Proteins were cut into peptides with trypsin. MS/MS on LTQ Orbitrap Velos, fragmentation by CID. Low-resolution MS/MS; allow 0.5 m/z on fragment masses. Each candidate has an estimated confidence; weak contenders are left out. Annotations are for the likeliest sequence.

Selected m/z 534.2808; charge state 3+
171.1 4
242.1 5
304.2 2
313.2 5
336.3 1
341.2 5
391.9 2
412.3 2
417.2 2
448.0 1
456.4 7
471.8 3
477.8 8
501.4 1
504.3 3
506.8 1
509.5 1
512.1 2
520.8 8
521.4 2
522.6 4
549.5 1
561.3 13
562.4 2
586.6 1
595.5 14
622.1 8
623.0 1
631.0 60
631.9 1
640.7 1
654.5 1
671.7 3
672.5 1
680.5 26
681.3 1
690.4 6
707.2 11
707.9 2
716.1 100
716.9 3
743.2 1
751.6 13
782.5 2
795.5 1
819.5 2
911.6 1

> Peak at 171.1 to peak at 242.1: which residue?
That is a gap of 71.0, so it matches alanine (A) (residue mass 71.0).

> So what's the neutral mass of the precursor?
Computed: 1599.821 Da. Method: (m/z − 1.00728) × 3.

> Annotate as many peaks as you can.
- y3 +LER, 417.2
- y4 +S, 504.3
- y5 +G, 561.3
- y6 +E, 690.4
- y7 +E, 819.5
- y10++ +NKQ, 595.5
- y11++ +A, 631.0
- y12++ +V, 680.5
- y13++ +A, 716.1
- y13+++, 477.8
- y14++ +A, 751.6
- b2 +VA, 171.1
- b3 +A, 242.1
- b4 +V, 341.2
- b8, 782.5
- b9++ +E, 456.4
- b10++ +E, 520.8
- y13-H2O++, 707.2
- y5 iso1, 562.4

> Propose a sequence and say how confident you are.
VAAVANKQEEGSLER
Probability: 99%